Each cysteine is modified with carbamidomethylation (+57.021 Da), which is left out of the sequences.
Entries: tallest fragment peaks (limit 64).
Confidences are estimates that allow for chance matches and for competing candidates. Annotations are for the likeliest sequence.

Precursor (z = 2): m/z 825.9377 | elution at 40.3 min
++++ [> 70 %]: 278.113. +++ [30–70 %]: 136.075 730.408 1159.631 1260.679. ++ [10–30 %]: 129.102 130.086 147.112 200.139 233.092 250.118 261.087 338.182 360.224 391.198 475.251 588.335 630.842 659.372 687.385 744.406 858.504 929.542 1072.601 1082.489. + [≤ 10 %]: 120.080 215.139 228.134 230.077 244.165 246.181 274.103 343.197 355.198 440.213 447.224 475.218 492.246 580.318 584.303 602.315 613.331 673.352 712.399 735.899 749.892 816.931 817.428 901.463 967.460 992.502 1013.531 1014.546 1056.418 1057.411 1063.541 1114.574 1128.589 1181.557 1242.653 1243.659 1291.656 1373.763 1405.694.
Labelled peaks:
147.112 → y1 +K
246.181 → y2 +V
360.224 → y3 +N
475.251 → y4 +D
588.335 → y5 +L
659.372 → y6 +A
730.408 → y7 +A
858.504 → y8 +K
929.542 → y9 +A
1072.601 → y10 +E(me)
1159.631 → y11 +S
580.318 → y11++
1260.679 → y12 +T
630.842 → y12++
1373.763 → y13 +L
687.385 → y13++
744.406 → y14++ +N
278.113 → b2 +YN
391.198 → b3 +L
492.246 → b4 +T
992.502 → b9
1063.541 → b10 +A
1291.656 → b12 +LD
1405.694 → b13 +N
129.102 → y1-H2O
130.086 → y1-NH3
343.197 → y3-NH3
712.399 → y7-H2O
1243.659 → y12-NH3
735.899 → y14-NH3++
261.087 → b2-NH3
475.218 → b4-NH3
250.118 → a2
816.931 → precursor-H2O++
817.428 → precursor-NH3++
200.139 → internal-AK
215.139 → internal-LT
228.134 → internal-NL
230.077 → internal-DN
136.075 → imm(Y)
Best hit: YNLTSE(me)AKAALDNVK
P(correct): 0.90
Close rivals: n/a
Modified residues: methylation on E6 | Elemental formula: C72H119N19O25 | Mass error: -1.0 ppm | Explained intensity: 80%

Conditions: The analysed material came from Prevotella intermedia ATCC 25611 = DSM 20706. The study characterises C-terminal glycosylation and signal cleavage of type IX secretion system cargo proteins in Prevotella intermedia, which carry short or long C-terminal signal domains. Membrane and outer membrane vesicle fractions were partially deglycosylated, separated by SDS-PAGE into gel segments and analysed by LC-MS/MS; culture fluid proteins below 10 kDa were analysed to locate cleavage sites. Conditions of this sample: strain: ATCC 25611; medium: brain-heart infusion and tryptic soy broth with hemin, vitamin K and cysteine; time: 24 h growth. Enzyme used for proteolysis: trypsin. The instrument used was Orbitrap Fusion Lumos.